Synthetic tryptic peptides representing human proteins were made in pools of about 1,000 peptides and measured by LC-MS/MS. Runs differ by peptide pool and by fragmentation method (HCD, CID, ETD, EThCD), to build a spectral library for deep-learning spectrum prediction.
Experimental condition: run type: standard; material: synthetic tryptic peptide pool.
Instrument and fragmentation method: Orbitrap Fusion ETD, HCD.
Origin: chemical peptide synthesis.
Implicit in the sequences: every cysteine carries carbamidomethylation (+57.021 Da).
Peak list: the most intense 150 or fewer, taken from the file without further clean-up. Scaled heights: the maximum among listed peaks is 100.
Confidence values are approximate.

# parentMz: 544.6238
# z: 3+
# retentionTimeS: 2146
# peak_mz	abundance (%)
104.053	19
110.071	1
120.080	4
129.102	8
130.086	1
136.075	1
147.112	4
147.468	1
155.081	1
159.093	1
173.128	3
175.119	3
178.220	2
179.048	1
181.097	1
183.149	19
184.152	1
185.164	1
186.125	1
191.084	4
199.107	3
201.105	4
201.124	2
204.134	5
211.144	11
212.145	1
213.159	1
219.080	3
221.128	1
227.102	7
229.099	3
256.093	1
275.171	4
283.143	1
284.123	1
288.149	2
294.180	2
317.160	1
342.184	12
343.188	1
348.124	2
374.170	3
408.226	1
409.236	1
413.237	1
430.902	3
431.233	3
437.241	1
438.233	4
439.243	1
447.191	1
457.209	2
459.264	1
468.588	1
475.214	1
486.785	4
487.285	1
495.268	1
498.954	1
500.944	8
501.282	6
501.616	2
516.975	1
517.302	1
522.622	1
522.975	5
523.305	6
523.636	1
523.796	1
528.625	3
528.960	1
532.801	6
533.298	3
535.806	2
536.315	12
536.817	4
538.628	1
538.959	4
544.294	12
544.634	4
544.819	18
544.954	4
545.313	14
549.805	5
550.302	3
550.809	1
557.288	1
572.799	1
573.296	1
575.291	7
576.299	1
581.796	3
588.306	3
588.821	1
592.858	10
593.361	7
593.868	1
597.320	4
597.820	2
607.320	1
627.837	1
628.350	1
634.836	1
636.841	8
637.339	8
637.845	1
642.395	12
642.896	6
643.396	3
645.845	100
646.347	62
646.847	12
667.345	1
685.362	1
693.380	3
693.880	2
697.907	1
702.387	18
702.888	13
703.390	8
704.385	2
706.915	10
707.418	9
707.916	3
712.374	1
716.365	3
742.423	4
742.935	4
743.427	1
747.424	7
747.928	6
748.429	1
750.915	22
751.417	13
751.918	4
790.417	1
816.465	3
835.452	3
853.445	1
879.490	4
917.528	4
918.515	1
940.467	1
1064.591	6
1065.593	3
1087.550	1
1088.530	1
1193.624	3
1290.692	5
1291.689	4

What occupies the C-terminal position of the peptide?
Lysine, i.e. K.

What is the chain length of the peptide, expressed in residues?
Residues: 14.

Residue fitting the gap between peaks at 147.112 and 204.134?
A residue mass of 57.021, that of glycine (G), matches the observed gap of 57.022.

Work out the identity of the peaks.
147.112 is y1 +K | 204.134 is y2 +G | 275.171 is y3 +A | 438.233 is y4 +Y | 575.291 is y5 +H | 288.149 is y5++ | 816.465 is y7 +IK | 917.528 is y8 +T | 459.264 is y8++ | 1064.591 is y9 +F | 532.801 is y9++ | 1193.624 is y10 +E | 597.320 is y10++ | 1290.692 is y11 +P | 645.845 is y11++ | 430.902 is y11+++ | 702.387 is y12++ +L | 468.588 is y12+++ | 750.915 is y13++ +P | 500.944 is y13+++ | 229.099 is b2 +MP | 342.184 is b3 +L | 439.243 is b4 +P | 129.102 is y1-H2O | 130.086 is y1-NH3 | 186.125 is y2-H2O | 523.796 is y9-H2O++ | 588.306 is y10-H2O++ | 636.841 is y11-H2O++ | 693.380 is y12-H2O++ | 588.821 is b10-H2O++ | 201.105 is a2 | 538.628 is prec-H2O+++ | 538.959 is prec-NH3+++ | 183.149 is internal PL-CO | 199.107 is internal PE-CO | 211.144 is internal PL | 227.102 is internal PE | 374.170 is internal PEF | 437.241 is internal PLPE | 475.214 is internal PEFT | 685.362 is internal PLPEFT | 104.053 is immonium M | 110.071 is immonium H | 120.080 is immonium F | 136.075 is immonium Y | 184.152 is internal PL-CO M+1 | 212.145 is internal PL M+1 | 343.188 is b3 M+1 | 431.233 is y11+++ M+1 | 501.282 is y13+++ M+1 | 501.616 is y13+++ M+2 | 533.298 is y9++ M+1 | 576.299 is y5 M+1 | 597.820 is y10++ M+1 | 637.339 is y11-H2O++ M+1 | 637.845 is y11-H2O++ M+2 | 646.347 is y11++ M+1 | 646.847 is y11++ M+2 | 693.880 is y12-H2O++ M+1 | 702.888 is y12++ M+1 | 703.390 is y12++ M+2 | 751.417 is y13++ M+1 | 751.918 is y13++ M+2 | 1065.593 is y9 M+1 | 1291.689 is y11 M+1

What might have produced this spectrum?
MPLPEFTIKHYAGK (prob. 99%)